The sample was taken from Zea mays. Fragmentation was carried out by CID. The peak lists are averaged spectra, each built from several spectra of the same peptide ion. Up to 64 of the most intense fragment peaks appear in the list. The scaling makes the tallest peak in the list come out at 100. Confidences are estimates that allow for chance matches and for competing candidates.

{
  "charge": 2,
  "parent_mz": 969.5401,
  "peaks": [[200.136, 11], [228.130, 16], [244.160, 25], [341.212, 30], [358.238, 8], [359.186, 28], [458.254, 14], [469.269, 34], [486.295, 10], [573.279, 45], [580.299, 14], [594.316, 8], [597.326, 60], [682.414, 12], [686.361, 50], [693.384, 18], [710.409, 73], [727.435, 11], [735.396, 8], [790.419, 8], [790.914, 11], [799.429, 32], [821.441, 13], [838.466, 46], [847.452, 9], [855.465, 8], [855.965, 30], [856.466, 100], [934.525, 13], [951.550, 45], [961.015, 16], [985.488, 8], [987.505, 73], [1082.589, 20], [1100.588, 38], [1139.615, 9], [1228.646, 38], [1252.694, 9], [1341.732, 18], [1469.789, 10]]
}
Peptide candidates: {"NILQQLQIMGIIDVDPK": "99%"}
Molecular formula: C86H148N22O26S | Theoretical neutral mass: 1937.0656 Da | Share of listed intensity explained: 92% | Bonds covered: 14 of 16
Peak assignments: 200.136 a2, 228.130 b2, 244.160 y2, 341.212 b3, 359.186 y3, 458.254 y4, 469.269 b4, 573.279 y5, 580.299 b5-17, 597.326 b5, 682.414 a6, 686.361 y6, 693.384 b6-17, 710.409 b6, 735.396 y13^2, 790.419 y14-18^2, 790.914 y14-17^2, 821.441 b7-17, 838.466 b7, 847.452 y15-17^2, 855.965 y15^2, 856.466 y8, 934.525 b8-17, 951.550 b8, 961.015 prec-17^2, 987.505 y9, 1082.589 b9, 1100.588 y10, 1139.615 b10, 1228.646 y11, 1252.694 b11, 1341.732 y12, 1469.789 y13